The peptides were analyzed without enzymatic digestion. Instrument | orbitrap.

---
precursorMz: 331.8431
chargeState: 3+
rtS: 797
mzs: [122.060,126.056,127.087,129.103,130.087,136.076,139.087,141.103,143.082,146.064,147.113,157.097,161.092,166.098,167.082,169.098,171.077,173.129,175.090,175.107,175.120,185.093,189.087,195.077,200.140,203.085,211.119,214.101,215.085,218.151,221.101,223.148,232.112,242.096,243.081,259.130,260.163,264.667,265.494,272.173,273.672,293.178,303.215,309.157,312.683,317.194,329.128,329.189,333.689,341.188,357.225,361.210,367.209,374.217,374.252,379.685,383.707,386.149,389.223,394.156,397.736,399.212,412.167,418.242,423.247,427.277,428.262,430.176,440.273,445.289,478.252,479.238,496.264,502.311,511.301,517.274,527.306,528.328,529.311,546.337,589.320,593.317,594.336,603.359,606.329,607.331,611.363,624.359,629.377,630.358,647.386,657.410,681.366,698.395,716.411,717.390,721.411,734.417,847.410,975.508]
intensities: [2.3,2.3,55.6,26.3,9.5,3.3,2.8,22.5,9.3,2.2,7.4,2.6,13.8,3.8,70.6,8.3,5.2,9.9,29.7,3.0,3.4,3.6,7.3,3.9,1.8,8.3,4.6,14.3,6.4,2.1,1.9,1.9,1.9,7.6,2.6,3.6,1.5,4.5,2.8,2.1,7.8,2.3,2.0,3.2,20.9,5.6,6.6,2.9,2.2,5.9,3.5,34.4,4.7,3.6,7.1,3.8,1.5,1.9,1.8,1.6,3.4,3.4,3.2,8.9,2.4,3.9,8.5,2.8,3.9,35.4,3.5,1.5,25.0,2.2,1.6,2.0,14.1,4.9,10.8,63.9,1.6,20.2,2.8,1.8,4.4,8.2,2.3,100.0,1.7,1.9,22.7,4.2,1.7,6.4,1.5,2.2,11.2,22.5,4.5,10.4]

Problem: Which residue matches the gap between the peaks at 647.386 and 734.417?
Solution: The difference is 87.031, which corresponds to serine (S), residue mass 87.032.

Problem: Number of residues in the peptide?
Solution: Number of residues: 9.

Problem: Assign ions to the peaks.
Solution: [(147.11, "y1 +K"), (218.15, "y2 +A"), (374.25, "y3 +R"), (445.29, "y4 +A"), (223.15, "y4++"), (546.34, "y5 +T"), (273.67, "y5++"), (647.39, "y6 +T"), (734.42, "y7 +S"), (847.41, "b8"), (129.10, "y1-H2O"), (130.09, "y1-NH3"), (200.14, "y2-H2O"), (357.23, "y3-NH3"), (427.28, "y4-H2O"), (428.26, "y4-NH3"), (528.33, "y5-H2O"), (529.31, "y5-NH3"), (264.67, "y5-H2O++"), (629.38, "y6-H2O"), (630.36, "y6-NH3"), (716.41, "y7-H2O"), (717.39, "y7-NH3"), (242.10, "b2-H2O"), (243.08, "b2-NH3"), (329.13, "b3-H2O"), (430.18, "b4-H2O"), (379.69, "b7-H2O++"), (232.11, "a2")]

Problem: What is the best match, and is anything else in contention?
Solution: QMSTTARAK
How sure: 0.99

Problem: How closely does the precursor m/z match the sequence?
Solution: The error is +0.2 ppm relative to the theoretical m/z of 331.8430.

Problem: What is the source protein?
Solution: Junction plakoglobin (JUP, P14923), residues 75 to 83.

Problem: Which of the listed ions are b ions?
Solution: b8.